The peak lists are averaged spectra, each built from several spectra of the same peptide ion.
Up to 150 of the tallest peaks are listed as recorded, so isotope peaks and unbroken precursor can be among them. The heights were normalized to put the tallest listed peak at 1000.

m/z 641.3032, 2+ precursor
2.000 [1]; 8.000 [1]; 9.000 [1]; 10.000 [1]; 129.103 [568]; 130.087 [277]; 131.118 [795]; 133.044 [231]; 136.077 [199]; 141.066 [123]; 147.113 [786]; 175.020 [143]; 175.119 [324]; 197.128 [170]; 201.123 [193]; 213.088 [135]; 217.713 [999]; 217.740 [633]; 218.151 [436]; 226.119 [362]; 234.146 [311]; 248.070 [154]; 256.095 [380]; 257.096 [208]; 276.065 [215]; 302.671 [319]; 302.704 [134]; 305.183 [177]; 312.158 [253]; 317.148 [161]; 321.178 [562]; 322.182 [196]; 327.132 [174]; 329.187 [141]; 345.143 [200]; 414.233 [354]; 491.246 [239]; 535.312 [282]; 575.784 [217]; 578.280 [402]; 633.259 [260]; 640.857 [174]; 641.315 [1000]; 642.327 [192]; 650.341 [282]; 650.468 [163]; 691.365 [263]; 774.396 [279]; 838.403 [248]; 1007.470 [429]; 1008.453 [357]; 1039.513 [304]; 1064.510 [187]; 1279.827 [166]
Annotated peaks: 147.11 [y1]; 218.15 [y2]; 305.18 [y3]; 491.25 [y5]; 578.28 [y6]; 691.37 [y7]; 838.40 [y8]; 345.14 [b4]; 129.10 [y1-H2O]; 130.09 [y1-NH3]; 201.12 [y2-NH3]; 774.40 [y8-CH4SO]; 141.07 [b2-H2O]; 256.10 [b3-H2O]; 327.13 [b4-H2O]; 317.15 [a4]; 641.32 [prec 2+]
What it could be:
1. GTDAVM[Oxidation]LSGESAK | confident
Mods: oxidation on M6 | Theoretical neutral mass: 1280.5918 Da | Intensity explained: 37% | Bond coverage: 8 of 12 | Protein match: Pyruvate kinase I (pykF, P0AD61) | Protein positions: 305-317

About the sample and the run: The sample material stems from Escherichia coli. Spectra were acquired by HCD fragmentation.